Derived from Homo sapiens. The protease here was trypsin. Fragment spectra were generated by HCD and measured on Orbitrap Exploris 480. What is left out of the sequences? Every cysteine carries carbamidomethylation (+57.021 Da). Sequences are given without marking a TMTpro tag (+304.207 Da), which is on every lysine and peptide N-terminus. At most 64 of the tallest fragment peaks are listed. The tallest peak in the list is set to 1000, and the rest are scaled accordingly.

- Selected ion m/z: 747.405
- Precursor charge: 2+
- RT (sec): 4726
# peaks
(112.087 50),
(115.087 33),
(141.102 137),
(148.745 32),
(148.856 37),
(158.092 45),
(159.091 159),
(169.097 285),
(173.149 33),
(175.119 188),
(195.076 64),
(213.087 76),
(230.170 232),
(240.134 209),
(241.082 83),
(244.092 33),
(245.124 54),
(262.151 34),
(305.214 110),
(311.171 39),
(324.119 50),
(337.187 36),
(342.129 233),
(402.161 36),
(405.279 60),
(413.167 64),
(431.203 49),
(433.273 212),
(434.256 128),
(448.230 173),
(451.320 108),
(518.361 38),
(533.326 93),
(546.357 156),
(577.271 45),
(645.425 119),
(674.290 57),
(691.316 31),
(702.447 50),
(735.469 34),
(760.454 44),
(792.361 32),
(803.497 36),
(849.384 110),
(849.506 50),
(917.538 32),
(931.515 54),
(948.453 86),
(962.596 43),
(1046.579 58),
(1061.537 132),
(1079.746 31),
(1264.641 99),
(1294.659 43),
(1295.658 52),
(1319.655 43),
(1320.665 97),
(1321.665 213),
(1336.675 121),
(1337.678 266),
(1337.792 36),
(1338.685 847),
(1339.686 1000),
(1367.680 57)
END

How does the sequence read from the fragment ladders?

For precursor m/z 747.405 and charge 2+: neutral mass 1492.795 Da.

y ions read from the C-terminal end; the starting point is water plus a proton (19.018):
y1 175.119: +156.101 = R
y2 262.151: +87.032 = S
y3 448.230: +186.079 = W
y4 577.271: +129.041 = E
y5 691.316: +114.045 = N
y6 792.361: +101.045 = T
y7 849.384: +57.023 = G
y8 948.453: +99.069 = V
y9 1061.537: +113.084 = L/I
MH+ exceeds the last y ion by 432.27, corresponding to Q with the terminal +304.21

Reading the b ions from the N-terminus, with a proton (1.007) as the start:
b1 433.273: +432.266 = Q with the terminal +304.21
b2 546.357: +113.084 = L/I
b3 645.425: +99.068 = V
b4 702.447: +57.022 = G
b5 803.497: +101.050 = T
b6 917.538: +114.041 = N
b7 1046.579: +129.041 = E
From: last b ion; to: whole peptide (MH+ - H2O); difference: 429.21 = an open gap

So the match is QLVGTNEWSR, and its mass works out to 1492.796 Da. Caveat: nothing in these steps tells L from I.

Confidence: 0.99
Peak labels: 175.119 (y1 +R); 262.151 (y2 +S); 448.230 (y3 +W); 577.271 (y4 +E); 691.316 (y5 +N); 792.361 (y6 +T); 849.384 (y7 +G); 948.453 (y8 +V); 1061.537 (y9 +L); 433.273 (b1 +Q); 546.357 (b2 +L); 645.425 (b3 +V); 702.447 (b4 +G); 803.497 (b5 +T); 917.538 (b6 +N); 1046.579 (b7 +E); 158.092 (y1-NH3); 245.124 (y2-NH3); 431.203 (y3-NH3); 674.290 (y5-NH3); 405.279 (a1); 518.361 (a2); 402.161 (int GTNE); 112.087 (imm R-NH3); 159.091 (imm W); 305.214 (tag ion)
Apparently also in the isolation window: EVINGNIK (2+), giving 451.320 (y1); 533.326 (b2); 735.469 (y4); 760.454 (b4); 849.506 (y5); 931.515 (b6); 962.596 (y6)